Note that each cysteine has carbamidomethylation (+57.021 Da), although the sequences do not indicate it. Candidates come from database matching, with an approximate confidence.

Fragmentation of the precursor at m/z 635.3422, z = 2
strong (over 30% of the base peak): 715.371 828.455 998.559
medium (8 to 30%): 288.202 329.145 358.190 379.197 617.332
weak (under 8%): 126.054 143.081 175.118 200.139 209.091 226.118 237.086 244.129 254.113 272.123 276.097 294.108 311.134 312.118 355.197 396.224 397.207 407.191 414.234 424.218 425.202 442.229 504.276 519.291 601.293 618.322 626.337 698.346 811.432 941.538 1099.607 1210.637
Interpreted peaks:
m/z 175.12: y1+
m/z 288.20: y2+
m/z 504.28: y4+
m/z 618.32: y5+
m/z 715.37: y6+
m/z 358.19: y6++
m/z 828.46: y7+
m/z 941.54: y8+
m/z 998.56: y9+
m/z 1099.61: y10+
m/z 272.12: b2+
m/z 329.15: b3+
m/z 442.23: b4+
m/z 601.29: y5-NH3+
m/z 698.35: y6-NH3+
m/z 811.43: y7-NH3+
m/z 254.11: b2-H2O+
m/z 311.13: b3-H2O+
m/z 312.12: b3-NH3+
m/z 424.22: b4-H2O+
m/z 425.20: b4-NH3+
m/z 143.08: a1+
m/z 244.13: a2+
m/z 414.23: a4+
m/z 626.34: p-H2O++
Top hit: (ac)-QTGILPNSELR
Reliability: strong, 90%
Modifications: acetylation on the N-terminus
Backbone bonds with an ion: 9 of 10
Protein match: SusC-like TonB-dependent receptor (Fjoh_0403, A5FMY7)
Order not shown by the fragments: S8-E9

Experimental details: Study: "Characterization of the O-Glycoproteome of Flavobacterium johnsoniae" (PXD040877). Sample from Flavobacterium johnsoniae UW101. Sample details: strain: UW101; extract: SDS-PAGE gel bands, trypsin digest. The protease used was trypsin. The mass spectrometer used for acquisition was Orbitrap Fusion Lumos.